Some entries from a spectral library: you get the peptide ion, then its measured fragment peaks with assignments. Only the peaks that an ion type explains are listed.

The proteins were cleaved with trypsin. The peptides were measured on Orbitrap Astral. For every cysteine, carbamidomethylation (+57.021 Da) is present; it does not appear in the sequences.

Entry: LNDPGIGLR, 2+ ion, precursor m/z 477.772
175.1190 183 y1
228.1342 159 b2
306.6946 174 y6^2
345.2237 166 y3
515.3289 180 y5
612.3817 999 y6
727.4105 149 y7
ID confidence: 99%

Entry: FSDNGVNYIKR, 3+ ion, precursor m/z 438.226
120.0805 999 immonium F
175.1189 143 y1
207.1123 125 a2
235.1070 91 b2
425.2488 89 y7^2
482.2723 147 y8^2
579.3600 103 y4
583.3004 108 y10^2
693.4036 353 y5
849.4936 75 y7
ID confidence: 99%

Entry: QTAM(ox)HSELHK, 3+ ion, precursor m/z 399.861
110.0711 999 immonium H
129.1021 923 y1-H2O
130.0861 245 y1-NH3
147.1127 693 y1
213.0867 245 b2-NH3
266.1609 186 y2-H2O
284.1714 333 y2
375.6978 245 y6^2
393.8570 333 precursor-H2O^3
440.2093 275 y7-H2O^2
449.2147 348 y7^2
452.7347 311 y8-CH4SO^2
484.7343 598 y8^2
517.7216 224 b9-NH3^2
526.2336 400 b9^2
613.3289 333 y5
750.3864 188 y6
ID confidence: 99%